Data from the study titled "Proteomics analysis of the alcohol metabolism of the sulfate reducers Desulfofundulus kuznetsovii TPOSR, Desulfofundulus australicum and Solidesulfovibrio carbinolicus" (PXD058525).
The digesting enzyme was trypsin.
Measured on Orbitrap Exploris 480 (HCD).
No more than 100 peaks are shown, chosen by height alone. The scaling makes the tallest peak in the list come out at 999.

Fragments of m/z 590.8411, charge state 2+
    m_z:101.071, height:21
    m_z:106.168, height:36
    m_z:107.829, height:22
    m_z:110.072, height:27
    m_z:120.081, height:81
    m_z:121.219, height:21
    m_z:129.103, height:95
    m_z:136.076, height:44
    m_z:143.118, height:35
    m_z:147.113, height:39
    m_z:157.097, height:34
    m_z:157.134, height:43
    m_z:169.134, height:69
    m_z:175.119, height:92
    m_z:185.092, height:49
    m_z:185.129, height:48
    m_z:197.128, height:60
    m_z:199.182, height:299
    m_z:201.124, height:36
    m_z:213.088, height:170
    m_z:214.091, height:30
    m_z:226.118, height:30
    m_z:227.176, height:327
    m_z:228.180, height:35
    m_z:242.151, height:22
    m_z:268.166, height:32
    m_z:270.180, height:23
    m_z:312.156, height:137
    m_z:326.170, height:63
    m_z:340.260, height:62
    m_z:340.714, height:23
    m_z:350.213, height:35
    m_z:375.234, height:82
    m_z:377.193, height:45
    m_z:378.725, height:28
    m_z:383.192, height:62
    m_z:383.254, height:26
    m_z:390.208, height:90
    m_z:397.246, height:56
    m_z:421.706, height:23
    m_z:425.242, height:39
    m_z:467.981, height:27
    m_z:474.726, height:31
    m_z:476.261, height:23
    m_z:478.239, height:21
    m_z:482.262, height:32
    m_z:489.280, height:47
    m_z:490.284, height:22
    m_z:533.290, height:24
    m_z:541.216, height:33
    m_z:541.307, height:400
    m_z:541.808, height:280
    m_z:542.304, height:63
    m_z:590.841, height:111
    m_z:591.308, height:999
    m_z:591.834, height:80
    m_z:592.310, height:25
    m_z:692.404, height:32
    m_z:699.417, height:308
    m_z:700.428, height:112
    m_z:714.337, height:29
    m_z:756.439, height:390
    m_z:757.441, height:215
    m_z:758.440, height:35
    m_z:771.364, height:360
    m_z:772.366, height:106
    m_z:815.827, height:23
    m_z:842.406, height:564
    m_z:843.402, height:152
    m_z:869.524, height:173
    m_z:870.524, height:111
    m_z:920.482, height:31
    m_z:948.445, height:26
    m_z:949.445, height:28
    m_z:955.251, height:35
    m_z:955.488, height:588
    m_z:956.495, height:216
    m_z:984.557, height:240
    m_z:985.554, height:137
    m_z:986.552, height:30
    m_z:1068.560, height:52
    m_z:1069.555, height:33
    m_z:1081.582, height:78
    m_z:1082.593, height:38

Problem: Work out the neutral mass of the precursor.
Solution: 1179.668 Da, which is the difference m/z − 1.00728 multiplied by 2.

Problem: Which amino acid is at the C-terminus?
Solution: Arginine (R)

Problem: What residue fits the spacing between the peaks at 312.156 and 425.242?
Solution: The difference is 113.086, which corresponds to leucine or isoleucine (L/I), residue mass 113.084.

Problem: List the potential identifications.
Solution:
1. VPDLGPLVGASR, probability 0.99

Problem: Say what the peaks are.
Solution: y(11)++ = 541.307, y(8) = 756.439, y(7) = 699.417, y(11)++ iso1 = 541.808, y(10) = 984.557, y(8) iso1 = 757.441, y(9) = 869.524, y(10) iso1 = 985.554, b(3) = 312.156, precursor++ = 590.841, y(9) iso1 = 870.524, y(1) = 175.119, y(4) = 390.208, a(2) = 169.134, PDL internal = 326.170, PDLG internal = 383.192, b(2) = 197.128, a(4) = 397.246, y(5) = 489.280, b(4) = 425.242, y(7)++ = 350.213, y(8) iso2 = 758.440, b(7) = 692.404, b(5) = 482.262, LGP internal = 268.166, y(10) iso2 = 986.552, y(8)++ = 378.725, LVG internal = 270.180, y(5) iso1 = 490.284

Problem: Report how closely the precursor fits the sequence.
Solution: Expected m/z 590.8379; deviation +5.5 ppm.